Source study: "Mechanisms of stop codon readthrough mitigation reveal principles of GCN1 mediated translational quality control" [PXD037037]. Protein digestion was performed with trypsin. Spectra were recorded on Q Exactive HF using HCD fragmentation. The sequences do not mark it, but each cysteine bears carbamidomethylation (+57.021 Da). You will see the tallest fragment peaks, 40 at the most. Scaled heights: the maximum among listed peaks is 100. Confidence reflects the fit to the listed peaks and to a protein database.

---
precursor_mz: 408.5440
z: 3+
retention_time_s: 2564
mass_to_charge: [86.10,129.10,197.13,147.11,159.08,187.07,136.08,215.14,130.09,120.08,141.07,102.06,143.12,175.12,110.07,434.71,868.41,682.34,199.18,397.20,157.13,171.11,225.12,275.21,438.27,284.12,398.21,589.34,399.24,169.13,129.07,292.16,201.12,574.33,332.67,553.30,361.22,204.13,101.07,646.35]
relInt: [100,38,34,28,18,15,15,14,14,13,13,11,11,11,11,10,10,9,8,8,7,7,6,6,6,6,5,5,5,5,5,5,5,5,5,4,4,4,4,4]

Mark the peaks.
m/z 86.10: L/I immonium
m/z 102.06: a1
m/z 129.10: y1-H2O
m/z 130.09: y1-NH3
m/z 136.08: Y immonium
m/z 143.12: int IG-CO
m/z 147.11: y1
m/z 159.08: int GE-CO
m/z 171.11: int IG
m/z 187.07: int GE
m/z 215.14: a2
m/z 225.12: b2-H2O
m/z 275.21: y2
m/z 292.16: int YK
m/z 332.67: y5-H2O(2+)
m/z 434.71: y7(2+)
m/z 438.27: y3
m/z 553.30: y4
m/z 682.34: y5
m/z 868.41: y7

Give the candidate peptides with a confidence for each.
ELIGEEDYKK
Estimated confidence: 99%

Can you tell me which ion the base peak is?
m/z 86.10, ion L/I immonium, the immonium ion of leucine or isoleucine.

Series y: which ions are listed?
y1, y2, y3, y4, y5 and y7.